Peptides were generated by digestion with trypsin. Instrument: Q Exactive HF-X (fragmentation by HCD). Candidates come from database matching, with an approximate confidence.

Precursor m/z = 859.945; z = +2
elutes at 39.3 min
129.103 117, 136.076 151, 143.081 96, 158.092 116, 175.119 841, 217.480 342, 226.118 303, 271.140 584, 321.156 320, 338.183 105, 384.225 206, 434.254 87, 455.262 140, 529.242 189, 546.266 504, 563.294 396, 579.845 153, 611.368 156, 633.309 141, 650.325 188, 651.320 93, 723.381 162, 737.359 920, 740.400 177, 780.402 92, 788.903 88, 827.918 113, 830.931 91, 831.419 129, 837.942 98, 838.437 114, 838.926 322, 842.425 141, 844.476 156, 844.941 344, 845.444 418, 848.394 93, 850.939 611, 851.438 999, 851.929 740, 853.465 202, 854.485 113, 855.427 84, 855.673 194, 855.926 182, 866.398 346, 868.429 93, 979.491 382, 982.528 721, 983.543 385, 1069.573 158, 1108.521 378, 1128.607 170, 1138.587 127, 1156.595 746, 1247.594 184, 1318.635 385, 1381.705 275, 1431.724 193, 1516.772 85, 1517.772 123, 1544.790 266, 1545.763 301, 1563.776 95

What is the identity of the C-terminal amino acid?
R (arginine).

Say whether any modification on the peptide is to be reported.
Negative.

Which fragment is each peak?
175.119 = y1 +R; 338.183 = y2 +Y; 563.294 = y4 +PQ; 650.325 = y5 +S; 737.359 = y6 +S; 866.398 = y7 +E; 979.491 = y8 +I; 1108.521 = y9 +E; 788.903 = y13^2; 143.081 = b2 +AA; 271.140 = b3 +Q; 384.225 = b4 +L; 455.262 = b5 +A; 611.368 = b6 +R; 740.400 = b7 +E; 982.528 = b9 +IE; 1069.573 = b10 +S; 1156.595 = b11 +S; 1381.705 = b13 +PQ; 158.092 = y1-NH3; 321.156 = y2-NH3; 546.266 = y4-NH3; 848.394 = y7-H2O; 1247.594 = y10-NH3; 1318.635 = y11-NH3; 1431.724 = y12-NH3; 780.402 = y13-NH3^2; 723.381 = b7-NH3; 1138.587 = b11-H2O; 1128.607 = a11; 850.939 = p-H2O^2; 851.438 = p-NH3^2; 226.118 = internal PQ; 136.076 = immonium Y

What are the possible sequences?
AAQLAREIESSPQYR
Certainty: high

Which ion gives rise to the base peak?
The peak at m/z 851.438 belongs to p-NH3^2, i.e. the whole peptide after loss of ammonia.

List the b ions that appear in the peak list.
b2, b3, b4, b5, b6, b7, b9, b10, b11 and b13.